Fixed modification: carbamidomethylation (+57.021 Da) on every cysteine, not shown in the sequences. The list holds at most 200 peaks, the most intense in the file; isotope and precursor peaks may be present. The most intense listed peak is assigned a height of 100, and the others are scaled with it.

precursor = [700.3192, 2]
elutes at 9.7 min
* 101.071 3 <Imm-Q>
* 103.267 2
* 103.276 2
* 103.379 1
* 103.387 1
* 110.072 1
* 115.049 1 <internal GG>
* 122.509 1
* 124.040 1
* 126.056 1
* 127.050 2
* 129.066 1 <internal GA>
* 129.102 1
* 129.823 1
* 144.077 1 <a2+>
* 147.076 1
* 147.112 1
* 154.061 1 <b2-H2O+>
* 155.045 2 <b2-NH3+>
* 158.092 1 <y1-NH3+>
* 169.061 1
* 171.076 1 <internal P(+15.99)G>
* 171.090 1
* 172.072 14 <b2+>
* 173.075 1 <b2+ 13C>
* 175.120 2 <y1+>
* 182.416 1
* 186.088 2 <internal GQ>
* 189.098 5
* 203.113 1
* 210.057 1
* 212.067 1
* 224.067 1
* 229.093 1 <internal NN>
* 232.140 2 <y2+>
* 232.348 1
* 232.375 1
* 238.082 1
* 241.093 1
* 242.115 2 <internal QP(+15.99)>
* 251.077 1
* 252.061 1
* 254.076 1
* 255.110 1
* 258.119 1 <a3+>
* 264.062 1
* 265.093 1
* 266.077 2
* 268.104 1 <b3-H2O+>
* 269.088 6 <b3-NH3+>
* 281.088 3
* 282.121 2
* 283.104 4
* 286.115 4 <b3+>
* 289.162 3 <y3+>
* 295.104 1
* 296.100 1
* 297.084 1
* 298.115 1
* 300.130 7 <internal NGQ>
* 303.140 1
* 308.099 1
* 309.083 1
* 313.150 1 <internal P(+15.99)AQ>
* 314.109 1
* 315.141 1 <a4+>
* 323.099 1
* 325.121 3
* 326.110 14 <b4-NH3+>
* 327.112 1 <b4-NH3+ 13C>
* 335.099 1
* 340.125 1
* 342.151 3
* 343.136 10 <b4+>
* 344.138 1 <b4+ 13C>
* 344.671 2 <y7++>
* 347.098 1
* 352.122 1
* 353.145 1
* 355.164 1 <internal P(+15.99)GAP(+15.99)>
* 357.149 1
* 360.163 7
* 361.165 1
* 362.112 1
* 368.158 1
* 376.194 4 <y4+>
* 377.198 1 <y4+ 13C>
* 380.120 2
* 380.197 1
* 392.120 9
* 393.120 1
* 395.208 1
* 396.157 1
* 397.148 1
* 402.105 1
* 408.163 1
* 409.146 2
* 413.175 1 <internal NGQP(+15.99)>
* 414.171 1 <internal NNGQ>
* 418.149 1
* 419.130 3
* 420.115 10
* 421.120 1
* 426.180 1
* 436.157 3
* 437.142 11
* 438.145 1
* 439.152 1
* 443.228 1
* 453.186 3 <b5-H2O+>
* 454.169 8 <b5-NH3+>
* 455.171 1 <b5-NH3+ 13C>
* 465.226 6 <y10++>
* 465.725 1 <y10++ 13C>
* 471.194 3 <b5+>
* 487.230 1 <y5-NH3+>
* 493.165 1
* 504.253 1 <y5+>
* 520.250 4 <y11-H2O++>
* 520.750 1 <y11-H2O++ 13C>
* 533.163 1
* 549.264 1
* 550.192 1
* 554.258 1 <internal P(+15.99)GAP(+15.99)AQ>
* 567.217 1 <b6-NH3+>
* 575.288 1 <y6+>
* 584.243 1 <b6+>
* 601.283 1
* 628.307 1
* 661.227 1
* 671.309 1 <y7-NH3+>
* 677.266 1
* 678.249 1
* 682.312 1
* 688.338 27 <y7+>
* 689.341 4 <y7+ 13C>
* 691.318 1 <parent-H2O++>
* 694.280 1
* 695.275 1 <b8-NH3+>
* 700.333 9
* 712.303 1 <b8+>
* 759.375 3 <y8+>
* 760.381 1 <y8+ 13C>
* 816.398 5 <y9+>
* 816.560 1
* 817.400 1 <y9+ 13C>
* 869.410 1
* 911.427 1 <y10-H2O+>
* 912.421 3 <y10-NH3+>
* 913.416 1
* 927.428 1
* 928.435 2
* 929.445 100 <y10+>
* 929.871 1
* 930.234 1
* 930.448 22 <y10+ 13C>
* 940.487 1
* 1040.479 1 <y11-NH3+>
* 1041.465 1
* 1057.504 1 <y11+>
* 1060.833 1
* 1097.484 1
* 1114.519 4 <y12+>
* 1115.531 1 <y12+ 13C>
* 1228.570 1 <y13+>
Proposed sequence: GNNGQP(+15.99)GAP(+15.99)AQSGGR
Match probability: 90%
Molecular formula: C53H86N22O23 | Theoretical neutral mass: 1398.6236 Da | Mass error: +0.2 ppm | Share of listed intensity explained: 69% | Cleavages seen: 13 of 14 | Neutral mass: 1398.624 Da

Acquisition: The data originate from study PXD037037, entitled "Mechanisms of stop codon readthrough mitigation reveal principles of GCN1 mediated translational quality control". The study covers Caenorhabditis elegans and Homo sapiens. The proteins underwent trypsin digestion. Instrument: Q Exactive HF, HCD.